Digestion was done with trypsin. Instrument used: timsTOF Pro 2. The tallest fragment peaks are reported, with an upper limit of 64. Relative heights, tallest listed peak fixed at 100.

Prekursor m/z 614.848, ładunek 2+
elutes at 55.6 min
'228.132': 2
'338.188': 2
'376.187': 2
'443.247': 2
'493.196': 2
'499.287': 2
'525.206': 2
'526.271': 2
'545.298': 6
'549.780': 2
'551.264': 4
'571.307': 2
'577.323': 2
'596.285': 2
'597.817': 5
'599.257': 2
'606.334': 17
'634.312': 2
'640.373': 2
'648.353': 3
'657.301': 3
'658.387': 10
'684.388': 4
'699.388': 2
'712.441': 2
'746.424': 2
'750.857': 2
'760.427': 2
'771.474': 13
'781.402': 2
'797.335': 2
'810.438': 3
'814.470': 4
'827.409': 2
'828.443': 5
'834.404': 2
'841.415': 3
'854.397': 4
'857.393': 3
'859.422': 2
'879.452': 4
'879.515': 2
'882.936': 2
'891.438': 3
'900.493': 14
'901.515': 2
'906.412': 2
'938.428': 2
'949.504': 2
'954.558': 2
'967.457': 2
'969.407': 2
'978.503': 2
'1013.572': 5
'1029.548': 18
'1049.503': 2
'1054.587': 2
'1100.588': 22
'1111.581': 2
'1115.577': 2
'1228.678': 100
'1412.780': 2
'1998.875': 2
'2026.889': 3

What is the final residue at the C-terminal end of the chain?
R, that is, arginine.

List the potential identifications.
KAEELLQELR
Est. probability: 0.99
Other candidates: nothing close

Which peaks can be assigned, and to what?
y4 = 545.30; b5 = 571.31; parent-NH3²⁺ = 606.33; y5-H2O = 640.37; y5 = 658.39; b6 = 684.39; y6 = 771.47; y8 = 1029.55; b9 = 1054.59; y9 = 1100.59; parent = 1228.68